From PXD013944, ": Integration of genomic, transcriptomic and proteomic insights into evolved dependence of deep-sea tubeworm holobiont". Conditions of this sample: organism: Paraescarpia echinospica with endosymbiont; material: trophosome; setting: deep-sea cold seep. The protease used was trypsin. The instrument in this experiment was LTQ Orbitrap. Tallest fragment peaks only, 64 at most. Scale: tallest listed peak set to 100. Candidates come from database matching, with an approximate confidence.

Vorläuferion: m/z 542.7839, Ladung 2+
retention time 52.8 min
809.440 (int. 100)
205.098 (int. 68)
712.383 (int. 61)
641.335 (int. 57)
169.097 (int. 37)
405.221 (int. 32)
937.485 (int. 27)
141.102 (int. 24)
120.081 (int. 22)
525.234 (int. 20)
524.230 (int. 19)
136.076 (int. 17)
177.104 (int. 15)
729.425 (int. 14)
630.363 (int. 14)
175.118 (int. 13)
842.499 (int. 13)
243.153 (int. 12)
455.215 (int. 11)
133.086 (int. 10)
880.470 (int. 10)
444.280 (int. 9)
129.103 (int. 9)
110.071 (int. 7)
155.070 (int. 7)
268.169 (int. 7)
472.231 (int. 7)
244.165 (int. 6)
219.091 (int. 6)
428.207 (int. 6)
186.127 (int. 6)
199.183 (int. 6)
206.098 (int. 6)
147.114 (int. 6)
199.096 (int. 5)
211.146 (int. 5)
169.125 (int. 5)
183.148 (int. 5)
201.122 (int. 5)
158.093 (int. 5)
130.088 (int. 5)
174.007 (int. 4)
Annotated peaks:
mz,ion
175.118,y1+
641.335,y5+
712.383,y6+
809.440,y7+
405.221,y7++
880.470,y8+
937.485,y9+
205.098,b2+
158.093,y1-NH3+
177.104,a2+
141.102,AP-CO internal
169.097,AP internal
120.081,imm(F)
136.076,imm(Y)
Proposed sequence: FGAPAVGFYR
Certainty: 0.99
Mass error: +2.8 ppm
Cleavages seen: 6 of 9